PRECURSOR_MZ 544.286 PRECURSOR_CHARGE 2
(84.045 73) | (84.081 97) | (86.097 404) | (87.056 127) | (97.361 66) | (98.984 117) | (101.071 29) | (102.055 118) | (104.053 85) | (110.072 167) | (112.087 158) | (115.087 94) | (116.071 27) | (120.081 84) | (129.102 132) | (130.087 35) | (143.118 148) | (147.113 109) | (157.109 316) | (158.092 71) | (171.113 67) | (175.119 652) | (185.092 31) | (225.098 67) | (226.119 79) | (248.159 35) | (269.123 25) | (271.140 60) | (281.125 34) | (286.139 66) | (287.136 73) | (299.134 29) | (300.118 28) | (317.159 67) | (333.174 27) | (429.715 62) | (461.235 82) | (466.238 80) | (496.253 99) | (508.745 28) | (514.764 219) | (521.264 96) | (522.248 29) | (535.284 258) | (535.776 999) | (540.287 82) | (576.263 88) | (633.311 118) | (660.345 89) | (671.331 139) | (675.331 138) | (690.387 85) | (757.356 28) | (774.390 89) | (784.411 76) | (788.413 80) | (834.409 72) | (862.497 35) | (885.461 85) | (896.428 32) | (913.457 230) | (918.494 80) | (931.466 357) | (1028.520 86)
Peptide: RPSAQMLER
Conf.: confident
Molecular formula: C44H78N16O14S; Matched intensity: 57%; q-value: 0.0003; Protein's organism: Paracoccus denitrificans; Observed mass: 1086.557 Da
Assigned peaks: 535.776 parent-NH3 2+ | 175.119 y1 | 86.097 imm L/I | 931.466 y8 | 157.109 y1-H2O | 535.284 parent-H2O 2+ | 913.457 b8 | 112.087 imm R-NH3 | 671.331 b6 | 102.055 imm E | 885.461 a8 | 104.053 imm M | 540.287 b5 | 466.238 y8 2+ | 784.411 b7 | 287.136 y2-NH3 | 84.045 imm E-H2O | 834.409 y7 | 158.092 y1-NH3 | 896.428 b8-NH3 | 185.092 int(PS) | 101.071 imm Q

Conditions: Sample: Paracoccus denitrificans SD1. The sample: material: cells. Cleavage enzyme: trypsin. The mass spectrometer used was Orbitrap Exploris 480, with HCD as the fragmentation method.